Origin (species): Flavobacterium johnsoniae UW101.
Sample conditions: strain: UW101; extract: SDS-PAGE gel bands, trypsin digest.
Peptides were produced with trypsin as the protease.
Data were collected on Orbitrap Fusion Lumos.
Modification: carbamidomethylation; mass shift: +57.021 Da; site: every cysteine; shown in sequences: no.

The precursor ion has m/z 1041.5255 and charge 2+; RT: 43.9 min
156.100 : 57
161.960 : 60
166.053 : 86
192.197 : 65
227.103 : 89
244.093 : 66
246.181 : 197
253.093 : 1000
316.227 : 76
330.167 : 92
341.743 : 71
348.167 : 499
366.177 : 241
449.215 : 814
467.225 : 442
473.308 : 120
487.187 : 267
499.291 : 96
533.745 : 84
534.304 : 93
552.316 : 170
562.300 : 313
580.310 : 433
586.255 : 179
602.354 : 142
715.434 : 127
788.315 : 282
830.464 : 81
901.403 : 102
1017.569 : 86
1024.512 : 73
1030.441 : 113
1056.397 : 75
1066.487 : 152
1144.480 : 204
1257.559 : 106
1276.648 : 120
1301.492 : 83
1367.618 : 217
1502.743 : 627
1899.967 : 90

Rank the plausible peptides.
HDLTLPEMEVSDIENIVK
ID confidence: 99%
Lower-ranked matches: none found

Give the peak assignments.
227.103 (internal-PE), 244.093 (internal-EN), 246.181 (y2), 253.093 (b2), 330.167 (internal-DLT), 348.167 (b3-H2O), 366.177 (b3), 449.215 (b4-H2O), 467.225 (b4), 473.308 (y4), 487.187 (internal-PEME), 533.745 (b9(2+)), 552.316 (a5), 562.300 (b5-H2O), 580.310 (b5), 586.255 (internal-PEMEV), 602.354 (y5), 715.434 (y6), 830.464 (y7), 1066.487 (b9), 1276.648 (y11), 1367.618 (b12), 1502.743 (y13)